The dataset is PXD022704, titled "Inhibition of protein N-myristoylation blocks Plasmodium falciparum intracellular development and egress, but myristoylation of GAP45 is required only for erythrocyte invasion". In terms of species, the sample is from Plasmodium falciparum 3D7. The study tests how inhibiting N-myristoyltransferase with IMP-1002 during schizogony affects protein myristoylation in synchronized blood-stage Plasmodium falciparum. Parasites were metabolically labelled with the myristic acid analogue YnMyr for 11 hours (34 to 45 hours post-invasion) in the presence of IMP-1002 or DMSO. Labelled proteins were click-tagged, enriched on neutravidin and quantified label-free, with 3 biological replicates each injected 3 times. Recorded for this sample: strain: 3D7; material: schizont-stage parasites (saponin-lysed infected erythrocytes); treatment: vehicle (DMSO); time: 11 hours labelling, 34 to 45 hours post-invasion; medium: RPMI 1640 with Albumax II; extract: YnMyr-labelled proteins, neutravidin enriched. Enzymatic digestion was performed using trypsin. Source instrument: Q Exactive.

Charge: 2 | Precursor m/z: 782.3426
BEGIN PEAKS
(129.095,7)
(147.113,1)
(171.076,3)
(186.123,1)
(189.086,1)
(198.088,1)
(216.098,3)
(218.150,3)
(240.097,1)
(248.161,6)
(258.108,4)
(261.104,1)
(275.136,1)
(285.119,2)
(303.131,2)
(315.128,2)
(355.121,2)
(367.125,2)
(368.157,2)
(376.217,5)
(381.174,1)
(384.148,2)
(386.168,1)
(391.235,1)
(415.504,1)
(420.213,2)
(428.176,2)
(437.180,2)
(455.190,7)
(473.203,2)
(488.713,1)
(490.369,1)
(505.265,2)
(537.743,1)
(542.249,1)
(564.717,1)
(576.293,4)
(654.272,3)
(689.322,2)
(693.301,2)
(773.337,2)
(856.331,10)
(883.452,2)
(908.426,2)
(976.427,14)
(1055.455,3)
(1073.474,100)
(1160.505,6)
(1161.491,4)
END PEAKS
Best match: TSSGASPPADASDSDAK, probability 99%
PTMs: none; Calculated monoisotopic mass: 1562.6696 Da; Cleavages seen: 8 of 16; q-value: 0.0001; Source protein: Merozoite surface protein 1 (MSP1, Q8I0U8); Species: Plasmodium falciparum; Precursor neutral mass: 1562.671 Da
Assigned peaks: {"y1": 147.113, "y2": 218.150, "y4": 420.213, "y7": 693.301, "y10": 976.427, "y10²⁺": 488.713, "y11": 1073.474, "y12": 1160.505, "b2": 189.086, "y11-H2O": 1055.455, "b2-H2O": 171.076, "b3-H2O": 258.108, "b4-H2O": 315.128, "b5-H2O": 386.168, "b6-H2O": 473.203, "precursor-H2O²⁺": 773.337, "int(SGA-H2O)": 198.088, "int(SGA)": 216.098, "int(SSGA)": 303.131, "int(PPAD)": 381.174}